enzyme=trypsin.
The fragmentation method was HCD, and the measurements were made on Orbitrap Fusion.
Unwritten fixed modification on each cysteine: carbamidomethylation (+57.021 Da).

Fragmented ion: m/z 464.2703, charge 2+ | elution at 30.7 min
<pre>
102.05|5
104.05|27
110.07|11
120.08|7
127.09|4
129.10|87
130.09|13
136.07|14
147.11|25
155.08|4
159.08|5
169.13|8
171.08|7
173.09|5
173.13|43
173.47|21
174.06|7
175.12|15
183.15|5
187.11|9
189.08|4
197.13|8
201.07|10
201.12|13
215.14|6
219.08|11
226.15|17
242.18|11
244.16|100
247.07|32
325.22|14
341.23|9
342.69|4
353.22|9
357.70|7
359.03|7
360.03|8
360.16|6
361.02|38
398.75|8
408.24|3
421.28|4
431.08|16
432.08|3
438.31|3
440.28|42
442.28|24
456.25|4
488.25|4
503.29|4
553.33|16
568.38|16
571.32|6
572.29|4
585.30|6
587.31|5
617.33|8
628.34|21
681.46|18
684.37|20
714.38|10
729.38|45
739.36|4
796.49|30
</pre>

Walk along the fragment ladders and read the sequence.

With a charge of 2+, the precursor at m/z 464.2703 amounts to 926.526 Da as a neutral molecule.

y ions, from the C-terminus, starting at water plus a proton (19.018):
y1 147.11: +128.09 = K
y2 244.16: +97.05 = P
y4 440.28: +196.12 = a mass that would fit P + V
y5 568.38: +128.10 = K
y6 681.46: +113.08 = L/I
y7 796.49: +115.03 = D
Delta mass, final y ion to intact peptide (MH+): 131.04 = M

b-ion series, N-terminus onward, starting at 1.007 (a proton):
b2 247.07: +246.06 = a mass that would fit D + M
b3 360.16: +113.09 = L/I
b4 488.25: +128.09 = K
b5 585.30: +97.05 = P
b6 684.37: +99.07 = V
MH+ - H2O - last b ion: 225.15 = a mass that would fit K + P

The assignment is MDLKPVPK, and calculation gives its mass as 926.526 Da. The mass differences alone cannot distinguish L from I.

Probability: 0.99
Annotated peaks:
147.11,y1
244.16,y2
440.28,y4
568.38,y5
681.46,y6
341.23,y6++
796.49,y7
398.75,y7++
247.07,b2
360.16,b3
488.25,b4
585.30,b5
684.37,b6
342.69,b6++
129.10,y1-H2O
130.09,y1-NH3
226.15,y2-H2O
325.22,y3-H2O
219.08,a2
438.31,internal LKPV
104.05,imm M